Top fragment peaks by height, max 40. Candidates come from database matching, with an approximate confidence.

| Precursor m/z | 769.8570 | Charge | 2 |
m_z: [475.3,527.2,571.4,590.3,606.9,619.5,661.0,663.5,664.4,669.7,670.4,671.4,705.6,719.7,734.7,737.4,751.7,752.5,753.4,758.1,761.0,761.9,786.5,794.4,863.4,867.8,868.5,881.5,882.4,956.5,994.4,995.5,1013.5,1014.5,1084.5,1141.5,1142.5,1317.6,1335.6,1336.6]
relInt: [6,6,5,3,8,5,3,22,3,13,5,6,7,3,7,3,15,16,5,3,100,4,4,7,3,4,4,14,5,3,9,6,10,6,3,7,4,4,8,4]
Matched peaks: y(4) 475.3 | y(5) +D 590.3 | y(6) +F 737.4 | y(7) +G 794.4 | y(8) +S 881.5 | y(9) +L 994.4 | y(11)++ +NE 619.5 | y(12)++ +T 669.7 | b(12) 1335.6 | y(8)-H2O 863.4 | b(5)-H2O 527.2 | b(12)-H2O 1317.6 | prec-H2O++ 761.0 | y(8) isotope 882.4 | y(9) isotope 995.5 | b(12) isotope 1336.6
Possible peptides:
1. EATNELSGFDRDGK (99%)
Molecular formula: C63H99N19O26
Monoisotopic mass: 1537.7009 Da
Precursor error: -0.9 ppm
Explained intensity: 55%
Cleavages seen: 9 of 13
Order taken from the database: E1-A2, N4-E5, R11-D12, G13-K14

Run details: In terms of species, the sample is from Magallana gigas. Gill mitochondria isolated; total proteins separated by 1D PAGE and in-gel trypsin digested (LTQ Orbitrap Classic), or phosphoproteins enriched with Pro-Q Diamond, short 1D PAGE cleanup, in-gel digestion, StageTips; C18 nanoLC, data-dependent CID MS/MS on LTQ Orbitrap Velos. Sample conditions: material: gill mitochondria; extract: phosphoprotein-enriched mitochondrial proteins. Enzymatic digestion was performed using trypsin. Fragments were measured at unit resolution, so match them within 0.5 m/z.